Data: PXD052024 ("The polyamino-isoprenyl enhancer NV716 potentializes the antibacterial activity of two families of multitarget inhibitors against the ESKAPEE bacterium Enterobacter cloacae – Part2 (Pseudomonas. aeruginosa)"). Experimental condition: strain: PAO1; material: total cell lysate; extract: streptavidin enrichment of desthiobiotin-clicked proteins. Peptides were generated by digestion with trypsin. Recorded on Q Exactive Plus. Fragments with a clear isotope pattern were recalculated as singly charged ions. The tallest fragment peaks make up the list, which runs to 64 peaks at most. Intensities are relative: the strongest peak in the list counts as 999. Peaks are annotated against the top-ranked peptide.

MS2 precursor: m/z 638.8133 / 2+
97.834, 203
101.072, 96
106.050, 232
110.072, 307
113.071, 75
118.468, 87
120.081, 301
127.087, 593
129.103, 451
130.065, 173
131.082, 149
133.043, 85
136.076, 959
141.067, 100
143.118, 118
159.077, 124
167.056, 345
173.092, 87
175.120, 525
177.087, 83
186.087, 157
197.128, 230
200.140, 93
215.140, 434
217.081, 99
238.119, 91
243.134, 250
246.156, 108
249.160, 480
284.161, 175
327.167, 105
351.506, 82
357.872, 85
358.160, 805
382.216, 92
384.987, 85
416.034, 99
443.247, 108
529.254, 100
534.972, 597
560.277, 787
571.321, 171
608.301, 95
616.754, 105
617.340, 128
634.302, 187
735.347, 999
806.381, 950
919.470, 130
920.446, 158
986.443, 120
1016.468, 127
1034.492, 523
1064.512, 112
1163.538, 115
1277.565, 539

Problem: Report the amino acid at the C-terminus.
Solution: Arginine, R.

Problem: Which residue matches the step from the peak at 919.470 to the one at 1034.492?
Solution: The residue matching the gap of 115.022 is aspartate (D), residue mass 115.027.

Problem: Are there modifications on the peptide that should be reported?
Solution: Yes: carbamidomethylation on C10.

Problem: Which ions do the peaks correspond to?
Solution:
imm C(cam)	133.04
y1+	175.12
a2+	215.14
b2+	243.13
b3+	358.16
y5+	634.30
y6+	735.35
y7+	806.38
y8+	919.47
y9+	1034.49
y10+	1163.54

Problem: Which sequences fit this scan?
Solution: {"LEDLATAEVC(+57.02)R": "firm, 99%"}

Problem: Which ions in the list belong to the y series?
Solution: y1, y5, y6, y7, y8, y9 and y10.